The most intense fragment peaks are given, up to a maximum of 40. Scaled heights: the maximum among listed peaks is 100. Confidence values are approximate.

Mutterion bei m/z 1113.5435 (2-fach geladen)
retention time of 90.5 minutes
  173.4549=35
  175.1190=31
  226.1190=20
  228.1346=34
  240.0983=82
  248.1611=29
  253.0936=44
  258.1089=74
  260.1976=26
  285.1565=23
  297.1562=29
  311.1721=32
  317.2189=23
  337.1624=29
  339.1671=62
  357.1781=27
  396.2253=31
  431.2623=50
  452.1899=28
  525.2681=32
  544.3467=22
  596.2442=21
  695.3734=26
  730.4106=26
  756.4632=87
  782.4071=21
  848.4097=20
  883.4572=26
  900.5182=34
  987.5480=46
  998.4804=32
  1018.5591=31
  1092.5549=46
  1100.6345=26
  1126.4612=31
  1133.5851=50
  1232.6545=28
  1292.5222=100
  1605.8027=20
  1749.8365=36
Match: AQHDSGMNEGVISGLGEINGLK (confidence 35%); alternatively AQHDSGMNEGVISGIGELNGIK (confidence 30%); alternatively AQHDSGMNEGVISGIGEINGLK (confidence 30%)
These differ only by I and L, which have the same mass.
Annotated peaks (top candidate): 260.1976 = y2; 317.2189 = y3; 431.2623 = y4; 544.3467 = y5; 730.4106 = y7; 900.5182 = y9; 987.5480 = y10; 1100.6345 = y11; 337.1624 = b3; 452.1899 = b4; 596.2442 = b6; 1126.4612 = b11; 228.1346 = int GLG; 285.1565 = int ING; 339.1671 = int EIN-H2O; 357.1781 = int EIN

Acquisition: Taxon: Fusobacterium nucleatum subsp. nucleatum ATCC 23726. Sample conditions: strain: ATCC 23726; material: cells; genome: NZ_CP028109.1. The sample was digested using trypsin. Mass spectrometer Orbitrap Fusion, fragmentation HCD.